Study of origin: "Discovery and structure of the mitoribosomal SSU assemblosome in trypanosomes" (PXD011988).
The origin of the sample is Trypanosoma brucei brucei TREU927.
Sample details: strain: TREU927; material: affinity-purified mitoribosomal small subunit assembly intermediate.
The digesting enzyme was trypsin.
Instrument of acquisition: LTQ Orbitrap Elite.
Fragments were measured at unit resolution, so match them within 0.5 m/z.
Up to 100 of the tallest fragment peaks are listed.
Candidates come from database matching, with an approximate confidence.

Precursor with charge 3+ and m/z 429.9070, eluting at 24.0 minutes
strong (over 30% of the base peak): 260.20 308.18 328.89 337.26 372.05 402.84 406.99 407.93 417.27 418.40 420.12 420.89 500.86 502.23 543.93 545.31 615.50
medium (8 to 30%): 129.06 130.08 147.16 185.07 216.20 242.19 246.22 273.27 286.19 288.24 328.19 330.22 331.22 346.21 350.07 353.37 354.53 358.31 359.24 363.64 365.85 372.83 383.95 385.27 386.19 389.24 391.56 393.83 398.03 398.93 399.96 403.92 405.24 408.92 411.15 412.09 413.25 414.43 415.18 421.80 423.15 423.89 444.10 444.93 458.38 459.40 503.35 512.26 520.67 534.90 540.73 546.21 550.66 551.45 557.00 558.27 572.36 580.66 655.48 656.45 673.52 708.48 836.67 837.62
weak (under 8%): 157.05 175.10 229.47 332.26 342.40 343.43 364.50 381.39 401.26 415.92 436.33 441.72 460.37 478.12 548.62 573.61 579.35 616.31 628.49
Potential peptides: {"KMELLQQELR": "very high, 99%"}
Modifications: none | Calculated monoisotopic mass: 1286.7017 Da | Precursor mass error: -1.9 ppm | Matched intensity: 24% | Backbone bonds with an ion: 8 of 9 | Protein's organism: Trypanosoma brucei
Peak annotations: 157.05 = y1-H2O, 175.10 = y1, 242.19 = b2-H2O, 260.20 = b2, 288.24 = y2, 308.18 = b5++, 337.26 = y5++, 389.24 = b3, 393.83 = y6++, 417.27 = y3, 436.33 = b7++, 500.86 = b8++, 502.23 = b4, 503.35 = b4 isotope, 545.31 = y4, 546.21 = y4 isotope, 615.50 = b5, 616.31 = b5 isotope